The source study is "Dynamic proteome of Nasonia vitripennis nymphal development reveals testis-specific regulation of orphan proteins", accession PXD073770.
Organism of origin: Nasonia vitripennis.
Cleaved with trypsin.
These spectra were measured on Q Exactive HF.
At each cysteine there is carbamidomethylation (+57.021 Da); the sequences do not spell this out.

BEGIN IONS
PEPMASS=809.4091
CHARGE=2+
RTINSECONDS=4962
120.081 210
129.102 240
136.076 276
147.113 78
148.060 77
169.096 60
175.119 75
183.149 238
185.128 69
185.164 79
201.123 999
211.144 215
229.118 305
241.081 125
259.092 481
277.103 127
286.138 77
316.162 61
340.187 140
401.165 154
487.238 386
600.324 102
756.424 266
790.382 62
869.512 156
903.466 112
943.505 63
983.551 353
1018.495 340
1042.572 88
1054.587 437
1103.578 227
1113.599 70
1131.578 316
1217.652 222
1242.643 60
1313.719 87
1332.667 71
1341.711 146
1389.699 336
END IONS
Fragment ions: y1 +E (148.060), y2 +E (277.103), y4 +PI (487.238), y5 +I (600.324), y6 +R (756.424), y7 +L (869.512), y8 +N (983.551), y9 +A (1054.587), y10 +Y (1217.652), y11 +D (1332.667), y12 +G (1389.699), b2 +DI (229.118), b3 +G (286.138), b4 +D (401.165), b9 (1018.495), b10 +I (1131.578), b12 +PI (1341.711), y2-H2O (259.092), a2 (201.123), a10 (1103.578), a12 (1313.719), internal IP-CO (183.149), internal IP (211.144), internal PIE (340.187), immonium Y (136.076)
Match: DIGDYANLRIPIEE
Probability: 0.99
Molecular formula: C71H112N18O25
Precursor error: -0.6 ppm
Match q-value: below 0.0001
Taxon: Nasonia vitripennis
Observed mass: 1616.804 Da